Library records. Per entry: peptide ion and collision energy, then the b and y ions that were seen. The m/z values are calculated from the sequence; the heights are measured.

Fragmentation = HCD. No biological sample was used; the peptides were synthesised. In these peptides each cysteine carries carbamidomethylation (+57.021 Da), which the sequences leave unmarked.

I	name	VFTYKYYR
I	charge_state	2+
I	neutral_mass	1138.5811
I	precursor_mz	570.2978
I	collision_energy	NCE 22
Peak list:
175.119 ... 6 (y1)
247.144 ... 46 (b2)
338.182 ... 6 (y2)
348.192 ... 22 (b3)
396.706 ... 4 (y5^2+)
447.229 ... 100 (y6^2+)
501.246 ... 28 (y3)
511.255 ... 4 (b4)
520.764 ... 81 (y7^2+)
629.341 ... 26 (y4)
639.350 ... 3 (b5)
792.404 ... 26 (y5)
802.413 ... 3 (b6)
893.452 ... 64 (y6)
965.477 ... 3 (b7)
1040.520 ... 5 (y7)
END

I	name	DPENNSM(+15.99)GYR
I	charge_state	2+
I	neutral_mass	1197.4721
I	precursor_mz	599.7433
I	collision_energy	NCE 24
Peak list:
175.119 ... 25 (y1)
213.087 ... 34 (b2)
338.182 ... 9 (y2)
342.130 ... 51 (b3)
395.204 ... 41 (y3)
429.182 ... 3 (y7^2+)
456.173 ... 27 (b4)
493.703 ... 20 (y8^2+)
542.239 ... 100 (y4)
570.215 ... 23 (b5)
629.271 ... 49 (y5)
657.247 ... 6 (b6)
743.314 ... 50 (y6)
804.283 ... 6 (b7)
857.357 ... 93 (y7)
861.304 ... 2 (b8)
986.400 ... 38 (y8)
1024.368 ... 10 (b9)
END

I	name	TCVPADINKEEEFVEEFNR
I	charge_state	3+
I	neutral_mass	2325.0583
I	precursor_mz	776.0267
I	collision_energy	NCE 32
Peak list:
175.119 ... 5 (y1)
262.086 ... 100 (b2)
289.162 ... 4 (y2)
361.154 ... 17 (b3)
436.230 ... 11 (y3)
565.273 ... 15 (y4)
694.315 ... 23 (y5)
728.341 ... 3 (y11^2+)
785.363 ... 4 (y12^2+)
793.384 ... 14 (y6)
841.905 ... 6 (y13^2+)
899.418 ... 7 (y14^2+)
934.937 ... 6 (y15^2+)
940.452 ... 15 (y7)
983.463 ... 75 (y16^2+)
1032.997 ... 11 (y17^2+)
1069.495 ... 10 (y8)
1198.537 ... 14 (y9)
1327.580 ... 19 (y10)
1455.675 ... 7 (y11)
1569.718 ... 8 (y12)
1682.802 ... 1 (y13)
END

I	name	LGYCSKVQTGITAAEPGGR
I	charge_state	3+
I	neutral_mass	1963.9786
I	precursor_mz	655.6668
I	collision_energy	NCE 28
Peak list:
171.113 ... 6 (b2)
175.119 ... 2 (y1)
289.162 ... 2 (y3)
334.176 ... 6 (b3)
379.693 ... 11 (y8^2+)
386.215 ... 62 (y4)
494.207 ... 6 (b4)
515.257 ... 29 (y5)
519.258 ... 2 (b9^2+)
547.769 ... 15 (b10^2+)
586.294 ... 69 (y6)
604.311 ... 7 (b11^2+)
654.834 ... 14 (b12^2+)
657.331 ... 52 (y7)
690.353 ... 3 (b13^2+)
736.397 ... 6 (y15^2+)
758.379 ... 100 (y8)
790.393 ... 5 (b15^2+)
808.402 ... 10 (b7)
816.412 ... 22 (y16^2+)
871.463 ... 8 (y9)
897.944 ... 6 (y17^2+)
926.455 ... 21 (y18^2+)
928.485 ... 12 (y10)
936.461 ... 8 (b8)
1029.532 ... 8 (y11)
1037.508 ... 6 (b9)
1094.530 ... 18 (b10)
1157.591 ... 2 (y12)
1207.614 ... 9 (b11)
END

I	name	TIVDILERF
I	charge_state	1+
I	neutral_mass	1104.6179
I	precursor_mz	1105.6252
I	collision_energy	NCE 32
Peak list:
215.139 ... 13 (b2)
314.207 ... 5 (b3)
322.187 ... 27 (y2)
429.234 ... 33 (b4)
542.318 ... 18 (b5)
655.403 ... 5 (b6)
677.398 ... 100 (y5)
792.425 ... 7 (y6)
940.546 ... 32 (b8)
END

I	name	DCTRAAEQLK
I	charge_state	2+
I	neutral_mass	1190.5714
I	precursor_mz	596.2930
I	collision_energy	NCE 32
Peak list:
147.113 ... 60 (y1)
260.197 ... 38 (y2)
276.065 ... 11 (b2)
338.148 ... 2 (b6^2+)
388.255 ... 10 (y3)
402.669 ... 16 (b7^2+)
458.764 ... 4 (y8^2+)
466.698 ... 21 (b8^2+)
517.298 ... 5 (y4)
523.240 ... 4 (b9^2+)
533.214 ... 7 (b4)
538.779 ... 80 (y9^2+)
604.251 ... 4 (b5)
659.372 ... 8 (y6)
675.288 ... 17 (b6)
804.331 ... 67 (b7)
815.473 ... 1 (y7)
916.521 ... 4 (y8)
932.389 ... 100 (b8)
1045.473 ... 54 (b9)
END

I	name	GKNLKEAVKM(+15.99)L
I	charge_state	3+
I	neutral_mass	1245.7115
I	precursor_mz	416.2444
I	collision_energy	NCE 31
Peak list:
132.102 ... 28 (y1)
186.124 ... 100 (b2)
253.654 ... 7 (y4^2+)
271.176 ... 14 (b5^2+)
279.137 ... 60 (y2)
300.167 ... 48 (b3)
335.698 ... 46 (b6^2+)
371.216 ... 25 (b7^2+)
407.232 ... 80 (y3)
413.251 ... 59 (b4)
417.741 ... 26 (y7^2+)
420.751 ... 7 (b8^2+)
474.283 ... 14 (y8^2+)
484.798 ... 33 (b9^2+)
506.301 ... 36 (y4)
531.305 ... 61 (y9^2+)
541.346 ... 25 (b5)
558.316 ... 13 (b10^2+)
577.338 ... 42 (y5)
670.388 ... 11 (b6)
706.380 ... 26 (y6)
741.425 ... 13 (b7)
834.475 ... 13 (y7)
840.494 ... 31 (b8)
END

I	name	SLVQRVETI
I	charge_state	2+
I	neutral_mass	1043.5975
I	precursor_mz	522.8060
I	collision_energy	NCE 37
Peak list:
132.102 ... 22 (y1)
201.123 ... 51 (b2)
233.150 ... 27 (y2)
292.679 ... 1 (b5^2+)
300.192 ... 4 (b3)
428.250 ... 1 (b4)
584.352 ... 21 (b5)
617.362 ... 16 (y5)
683.420 ... 5 (b6)
745.420 ... 60 (y6)
812.462 ... 23 (b7)
844.489 ... 100 (y7)
913.510 ... 3 (b8)
957.573 ... 2 (y8)
END

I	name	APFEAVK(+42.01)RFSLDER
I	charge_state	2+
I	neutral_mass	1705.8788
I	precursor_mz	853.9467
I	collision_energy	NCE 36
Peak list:
169.097 ... 9 (b2)
175.119 ... 34 (y1)
304.162 ... 100 (y2)
419.188 ... 2 (y3)
445.208 ... 11 (b4)
516.245 ... 3 (b5)
615.314 ... 2 (b6)
619.305 ... 2 (y5)
631.846 ... 3 (y10^2+)
766.373 ... 4 (y6)
818.428 ... 2 (y13^2+)
1175.621 ... 2 (b10)
1403.732 ... 35 (b12)
END

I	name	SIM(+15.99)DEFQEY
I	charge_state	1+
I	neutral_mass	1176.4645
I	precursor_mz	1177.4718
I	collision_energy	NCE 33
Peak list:
182.081 ... 48 (y1)
201.123 ... 70 (b2)
348.159 ... 100 (b3)
439.182 ... 10 (y3)
463.186 ... 94 (b4)
592.228 ... 82 (b5)
739.297 ... 21 (b6)
867.355 ... 5 (b7)
END

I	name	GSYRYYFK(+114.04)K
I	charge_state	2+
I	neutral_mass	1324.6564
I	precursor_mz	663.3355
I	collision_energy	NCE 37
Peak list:
145.061 ... 2 (b2)
147.113 ... 49 (y1)
389.251 ... 50 (y2)
464.225 ... 45 (b4)
536.319 ... 12 (y3)
590.283 ... 3 (b8^2+)
627.289 ... 25 (b5)
634.825 ... 35 (y8^2+)
699.382 ... 6 (y4)
790.352 ... 54 (b6)
862.446 ... 9 (y5)
937.420 ... 100 (b7)
1018.547 ... 3 (y6)
1179.558 ... 17 (b8)
END

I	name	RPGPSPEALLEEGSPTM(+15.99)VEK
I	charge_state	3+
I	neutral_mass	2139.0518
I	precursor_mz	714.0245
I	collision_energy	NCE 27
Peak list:
147.113 ... 9 (y1)
254.161 ... 7 (b2)
276.155 ... 8 (y2)
360.683 ... 19 (y6^2+)
361.185 ... 9 (b7^2+)
375.224 ... 7 (y3)
396.704 ... 32 (b8^2+)
404.199 ... 5 (y7^2+)
453.246 ... 81 (b9^2+)
495.267 ... 6 (b5)
497.232 ... 2 (y9^2+)
509.788 ... 81 (b10^2+)
522.259 ... 4 (y4)
561.753 ... 3 (y10^2+)
574.309 ... 57 (b11^2+)
618.295 ... 5 (y11^2+)
623.307 ... 5 (y5)
638.830 ... 31 (b12^2+)
667.341 ... 19 (b13^2+)
710.857 ... 11 (b14^2+)
720.360 ... 69 (y6)
721.363 ... 31 (b7)
792.400 ... 46 (b8)
807.392 ... 26 (y7)
809.907 ... 2 (b16^2+)
864.413 ... 88 (y8)
883.425 ... 3 (b17^2+)
905.484 ... 100 (b9)
932.959 ... 2 (b18^2+)
993.456 ... 46 (y9)
1018.568 ... 40 (b10)
1122.498 ... 41 (y10)
1147.611 ... 16 (b11)
1235.582 ... 8 (y11)
1276.653 ... 3 (b12)
1333.675 ... 2 (b13)
1420.707 ... 5 (b14)
END

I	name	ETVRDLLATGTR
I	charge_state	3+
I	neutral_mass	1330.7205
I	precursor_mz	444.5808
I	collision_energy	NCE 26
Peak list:
175.119 ... 2 (y1)
217.622 ... 9 (y4^2+)
253.140 ... 4 (y5^2+)
276.167 ... 3 (y2)
333.188 ... 31 (y3)
357.693 ... 5 (b6^2+)
414.235 ... 3 (b7^2+)
434.236 ... 69 (y4)
501.788 ... 3 (y9^2+)
505.273 ... 100 (y5)
551.322 ... 12 (y10^2+)
601.294 ... 6 (b5)
601.846 ... 5 (y11^2+)
618.357 ... 16 (y6)
714.378 ... 39 (b6)
827.462 ... 18 (b7)
898.499 ... 7 (b8)
END

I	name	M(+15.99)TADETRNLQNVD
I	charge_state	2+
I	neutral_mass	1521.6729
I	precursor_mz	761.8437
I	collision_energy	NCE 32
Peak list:
134.045 ... 2 (y1)
233.113 ... 22 (y2)
249.090 ... 100 (b2)
320.127 ... 21 (b3)
347.156 ... 9 (y3)
435.154 ... 15 (b4)
468.198 ... 20 (b8^2+)
475.215 ... 4 (y4)
524.740 ... 24 (b9^2+)
564.197 ... 5 (b5)
588.769 ... 36 (b10^2+)
645.791 ... 36 (b11^2+)
695.325 ... 10 (b12^2+)
821.346 ... 8 (b7)
858.443 ... 11 (y7)
935.389 ... 18 (b8)
959.490 ... 19 (y8)
1048.473 ... 46 (b9)
1088.533 ... 18 (y9)
1176.531 ... 41 (b10)
1203.560 ... 34 (y10)
1274.597 ... 37 (y11)
1290.574 ... 17 (b11)
1375.645 ... 8 (y12)
END